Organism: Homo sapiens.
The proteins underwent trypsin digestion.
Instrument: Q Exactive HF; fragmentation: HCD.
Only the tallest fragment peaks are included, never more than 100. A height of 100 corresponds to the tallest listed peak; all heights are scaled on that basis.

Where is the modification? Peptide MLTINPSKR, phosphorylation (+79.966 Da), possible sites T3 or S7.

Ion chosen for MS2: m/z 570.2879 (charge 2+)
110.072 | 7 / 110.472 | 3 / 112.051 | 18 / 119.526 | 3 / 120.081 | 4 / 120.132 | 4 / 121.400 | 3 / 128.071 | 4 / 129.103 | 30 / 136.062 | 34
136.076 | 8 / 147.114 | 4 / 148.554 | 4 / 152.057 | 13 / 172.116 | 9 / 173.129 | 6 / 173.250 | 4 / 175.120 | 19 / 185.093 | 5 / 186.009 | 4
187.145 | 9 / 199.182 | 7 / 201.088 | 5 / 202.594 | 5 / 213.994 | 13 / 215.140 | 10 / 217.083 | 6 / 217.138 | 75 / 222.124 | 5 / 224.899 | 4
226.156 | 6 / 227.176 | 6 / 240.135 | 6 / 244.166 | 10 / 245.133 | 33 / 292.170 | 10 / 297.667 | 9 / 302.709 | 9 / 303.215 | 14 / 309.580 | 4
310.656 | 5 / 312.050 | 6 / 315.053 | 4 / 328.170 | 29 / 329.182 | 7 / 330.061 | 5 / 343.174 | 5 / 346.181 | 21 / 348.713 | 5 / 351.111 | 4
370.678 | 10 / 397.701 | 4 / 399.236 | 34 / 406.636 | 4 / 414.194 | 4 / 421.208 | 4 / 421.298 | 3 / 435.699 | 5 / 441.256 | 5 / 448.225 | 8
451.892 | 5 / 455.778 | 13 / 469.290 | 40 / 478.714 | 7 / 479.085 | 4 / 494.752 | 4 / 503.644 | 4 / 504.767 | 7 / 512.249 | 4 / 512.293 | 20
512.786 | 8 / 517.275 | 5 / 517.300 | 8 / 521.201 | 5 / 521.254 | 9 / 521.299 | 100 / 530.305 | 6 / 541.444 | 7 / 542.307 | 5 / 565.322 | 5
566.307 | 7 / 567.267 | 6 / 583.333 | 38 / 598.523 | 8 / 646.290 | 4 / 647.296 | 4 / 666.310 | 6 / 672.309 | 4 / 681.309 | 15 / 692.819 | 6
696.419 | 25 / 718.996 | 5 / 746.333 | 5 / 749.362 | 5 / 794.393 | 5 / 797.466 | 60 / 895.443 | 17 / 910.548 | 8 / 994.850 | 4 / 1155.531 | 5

It is S7, and not T3, that fits b(3) at 346.181, y(4) at 567.267 and y(5) at 681.309. The site is S7: MLTINPS(ph)KR.

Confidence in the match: 0.99
Peak identities:
m/z 521.299: parent-H3PO4++
m/z 217.138: a(2)
m/z 797.466: y(7)-H3PO4
m/z 469.290: y(4)-H3PO4
m/z 583.333: y(5)-H3PO4
m/z 399.236: y(7)-H3PO4++
m/z 245.133: b(2)
m/z 328.170: b(3)-H2O
m/z 696.419: y(6)-H3PO4
m/z 346.181: b(3)
m/z 175.120: y(1)
m/z 895.443: y(7)
m/z 681.309: y(5)
m/z 303.215: y(2)
m/z 455.778: y(8)-H3PO4++
m/z 292.170: y(5)-H3PO4++
m/z 215.140: int. LT
m/z 187.145: int. LT-CO
m/z 448.225: y(7)++
m/z 910.548: y(8)-H3PO4
m/z 329.182: int. TIN
m/z 504.767: y(8)++
m/z 567.267: y(4)
m/z 794.393: y(6)
m/z 348.713: y(6)-H3PO4++
m/z 441.256: b(4)-H2O
m/z 397.701: y(6)++